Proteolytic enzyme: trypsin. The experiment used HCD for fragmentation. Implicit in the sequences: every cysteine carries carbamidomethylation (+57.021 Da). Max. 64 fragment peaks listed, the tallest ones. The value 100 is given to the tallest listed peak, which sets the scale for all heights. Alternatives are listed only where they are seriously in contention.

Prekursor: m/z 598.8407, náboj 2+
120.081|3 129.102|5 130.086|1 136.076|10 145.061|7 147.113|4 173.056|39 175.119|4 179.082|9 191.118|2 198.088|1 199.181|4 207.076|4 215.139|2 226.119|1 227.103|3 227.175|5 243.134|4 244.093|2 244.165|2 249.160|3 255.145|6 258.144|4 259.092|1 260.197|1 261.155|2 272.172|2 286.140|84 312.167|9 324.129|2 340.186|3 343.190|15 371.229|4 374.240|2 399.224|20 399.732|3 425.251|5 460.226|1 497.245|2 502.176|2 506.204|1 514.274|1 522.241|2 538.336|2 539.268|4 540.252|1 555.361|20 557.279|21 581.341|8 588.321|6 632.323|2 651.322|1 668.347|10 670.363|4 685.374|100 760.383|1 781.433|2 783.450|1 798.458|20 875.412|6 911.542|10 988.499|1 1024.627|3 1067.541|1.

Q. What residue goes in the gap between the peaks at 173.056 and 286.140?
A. Gap 113.084: leucine or isoleucine (L/I), residue mass 113.084.

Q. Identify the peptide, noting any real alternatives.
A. [+43.0058]-ELLLPGNNRK (firm, 99%)

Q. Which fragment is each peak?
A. y1 147.11, y5 588.32, y6 685.37, y6 2+ 343.19, y7 798.46, y7 2+ 399.73, y8 911.54, y9 1024.63, b1 173.06, b2 286.14, b3 399.22, y1-H2O 129.10, y1-NH3 130.09, y4-NH3 514.27, y6-NH3 668.35, y7-NH3 781.43, a1 145.06, a2 258.14, a3 371.23, int LL-CO 199.18, int LL 227.18, int PGNNR 539.27

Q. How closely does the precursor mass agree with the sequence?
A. Since the calculated m/z is 598.8409, the error works out to -0.4 ppm.

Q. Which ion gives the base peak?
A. The ion at m/z 685.374 is y6, corresponding to the last 6 residues (PGNNRK), charge 1+.

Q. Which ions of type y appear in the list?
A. y1, y5, y6, y7, y8 and y9.